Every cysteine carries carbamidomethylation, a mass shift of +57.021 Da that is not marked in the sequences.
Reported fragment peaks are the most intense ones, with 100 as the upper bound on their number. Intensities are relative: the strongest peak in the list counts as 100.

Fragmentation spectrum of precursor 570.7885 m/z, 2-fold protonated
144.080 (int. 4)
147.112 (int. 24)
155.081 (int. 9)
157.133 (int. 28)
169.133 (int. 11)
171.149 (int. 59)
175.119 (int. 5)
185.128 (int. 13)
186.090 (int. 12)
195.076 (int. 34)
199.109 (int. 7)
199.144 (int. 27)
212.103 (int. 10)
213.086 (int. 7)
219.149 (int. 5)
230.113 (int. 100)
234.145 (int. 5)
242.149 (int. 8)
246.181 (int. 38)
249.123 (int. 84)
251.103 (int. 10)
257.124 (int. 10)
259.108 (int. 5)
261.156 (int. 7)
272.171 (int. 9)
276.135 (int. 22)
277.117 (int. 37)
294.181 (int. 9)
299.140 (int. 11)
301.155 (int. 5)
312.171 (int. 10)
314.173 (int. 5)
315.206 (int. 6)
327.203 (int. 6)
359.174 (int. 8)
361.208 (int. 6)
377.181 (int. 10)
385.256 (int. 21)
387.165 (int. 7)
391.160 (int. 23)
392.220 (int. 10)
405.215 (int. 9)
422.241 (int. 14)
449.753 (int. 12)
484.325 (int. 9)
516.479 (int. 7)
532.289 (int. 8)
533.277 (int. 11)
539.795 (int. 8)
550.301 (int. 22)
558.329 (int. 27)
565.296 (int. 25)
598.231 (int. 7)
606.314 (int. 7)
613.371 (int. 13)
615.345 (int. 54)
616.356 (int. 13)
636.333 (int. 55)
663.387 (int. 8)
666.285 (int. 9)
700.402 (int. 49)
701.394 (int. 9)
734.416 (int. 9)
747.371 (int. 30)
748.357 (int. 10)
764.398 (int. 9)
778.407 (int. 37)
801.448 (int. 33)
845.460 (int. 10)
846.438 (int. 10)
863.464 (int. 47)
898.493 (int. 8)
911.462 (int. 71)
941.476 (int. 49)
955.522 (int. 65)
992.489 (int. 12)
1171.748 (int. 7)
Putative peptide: TQFQAGFDVK
Confidence in the match: firm
Also possible: none found
PTMs: none
Monoisotopic mass: 1139.5611 Da
Explained intensity: 30%
Protein: FecR protein domain-containing protein (B9G79_06095, A0A1Z3N6U7)
Protein positions: 136-145
Neutral mass: 1139.562 Da
Cleavage: one end was not made by the enzyme
Stretches of unproven order: T1-Q2, G6-F7
Peak labels: y1 (147.112), b2-H2O (212.103), b2-NH3 (213.086), b2 (230.113), y2 (246.181), internal QAG (257.124), internal AGF (276.135), b3-H2O (359.174), y3 (361.208), b3 (377.181), internal AGFD (391.160), y5 (565.296), y6 (636.333), y7-NH3 (747.371), y7 (764.398), y8 (911.462)

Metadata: Enzyme: trypsin. Note that fragmentation was by HCD.